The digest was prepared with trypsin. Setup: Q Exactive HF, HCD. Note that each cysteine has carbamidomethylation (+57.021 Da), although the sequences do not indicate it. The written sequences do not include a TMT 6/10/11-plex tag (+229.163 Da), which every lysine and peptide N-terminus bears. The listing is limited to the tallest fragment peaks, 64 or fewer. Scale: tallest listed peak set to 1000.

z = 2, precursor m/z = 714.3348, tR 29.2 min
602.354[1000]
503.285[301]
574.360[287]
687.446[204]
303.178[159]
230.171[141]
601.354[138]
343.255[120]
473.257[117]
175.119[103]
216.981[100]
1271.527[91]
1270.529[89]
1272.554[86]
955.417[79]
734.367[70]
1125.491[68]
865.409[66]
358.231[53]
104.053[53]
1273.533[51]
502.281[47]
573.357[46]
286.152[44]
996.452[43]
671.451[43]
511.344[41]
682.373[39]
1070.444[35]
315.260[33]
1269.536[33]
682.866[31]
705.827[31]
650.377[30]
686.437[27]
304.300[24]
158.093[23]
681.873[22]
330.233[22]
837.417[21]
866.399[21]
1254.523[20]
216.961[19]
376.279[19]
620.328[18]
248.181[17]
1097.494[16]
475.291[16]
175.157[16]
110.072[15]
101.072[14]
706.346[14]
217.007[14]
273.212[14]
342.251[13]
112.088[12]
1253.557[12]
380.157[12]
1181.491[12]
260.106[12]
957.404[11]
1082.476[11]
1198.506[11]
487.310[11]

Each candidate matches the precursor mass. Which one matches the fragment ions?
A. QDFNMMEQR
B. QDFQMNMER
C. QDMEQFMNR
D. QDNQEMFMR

A. Matches (b and y ions) = 12 for A, 7 for B, 6 for C and 6 for D.

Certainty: 99%
Peaks accounted for: 303.178 is y2, 230.171 is intact tag, 473.257 is b2, 175.119 is y1, 955.417 is y7, 734.367 is b4, 1125.491 is b7, 865.409 is b5, 358.231 is b1, 104.053 is imm. M, 286.152 is y2-NH3, 996.452 is b6, 1070.444 is y8, 705.827 is precursor-NH3^2, 158.093 is y1-NH3, 330.233 is a1, 837.417 is a5, 620.328 is b3, 1097.494 is a7, 101.072 is imm. Q, 112.088 is imm. R-NH3, 1253.557 is b8